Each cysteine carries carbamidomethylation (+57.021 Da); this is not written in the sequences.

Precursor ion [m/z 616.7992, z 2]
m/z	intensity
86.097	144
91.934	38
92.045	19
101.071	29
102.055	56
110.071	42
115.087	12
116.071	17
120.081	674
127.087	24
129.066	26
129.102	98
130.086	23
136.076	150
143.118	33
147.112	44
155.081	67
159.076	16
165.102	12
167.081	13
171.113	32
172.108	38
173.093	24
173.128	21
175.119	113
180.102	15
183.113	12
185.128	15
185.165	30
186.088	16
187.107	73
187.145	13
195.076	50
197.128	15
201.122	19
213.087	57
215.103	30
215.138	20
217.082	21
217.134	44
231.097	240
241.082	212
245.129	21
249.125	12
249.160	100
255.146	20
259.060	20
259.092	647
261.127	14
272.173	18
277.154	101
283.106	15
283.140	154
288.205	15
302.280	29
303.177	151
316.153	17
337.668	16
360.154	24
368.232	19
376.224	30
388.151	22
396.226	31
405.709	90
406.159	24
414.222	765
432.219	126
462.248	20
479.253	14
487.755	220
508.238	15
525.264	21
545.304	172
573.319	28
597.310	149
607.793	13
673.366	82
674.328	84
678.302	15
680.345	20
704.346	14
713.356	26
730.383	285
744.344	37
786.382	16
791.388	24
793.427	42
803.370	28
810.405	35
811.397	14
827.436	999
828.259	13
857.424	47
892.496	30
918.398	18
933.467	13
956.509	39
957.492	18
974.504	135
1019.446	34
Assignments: y1 at 175.12; y3 at 303.18; y4 at 432.22; y5 at 545.30; y6 at 673.37; y7 at 730.38; y8 at 827.44; y8 2+ at 414.22; y9 at 974.50; y9 2+ at 487.76; b2 at 259.09; b3 at 406.16; y7-NH3 at 713.36; y8-NH3 at 810.41; y8-NH3 2+ at 405.71; b2-H2O at 241.08; b3-H2O at 388.15; a1 at 102.06; a2 at 231.10; precursor-H2O 2+ at 607.79; int PG-CO at 127.09; int GA at 129.07; int PG at 155.08; int GQ at 186.09; int FP-CO at 217.13; int FP at 245.13; int PGQ at 283.14; int PGQL at 396.23; int PGQLE at 525.26; imm. L/I at 86.10; imm. Q at 101.07; imm. F at 120.08
Assignment: EEFPGQLEGAR
Match confidence: almost certain
Mods: none
Formula: C53H81N15O19
Calculated mass: 1231.5833 Da
Precursor error: +0.4 ppm
Bonds covered: 8 of 10
Protein match: Adenosylhomocysteinase (SAH1, D7G8Q4)
Position in protein: 36-46
Protein's organism: Ectocarpus siliculosus

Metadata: The sample was sourced from Ectocarpus siliculosus. Conditions of this sample: strain: Ec32; material: histones from isolated nuclei; extract: acid-extracted histones, SDS-PAGE gel band, protease digest. Proteins were proteolysed with trypsin. How were the spectra acquired? On Q Exactive HF-X, using HCD.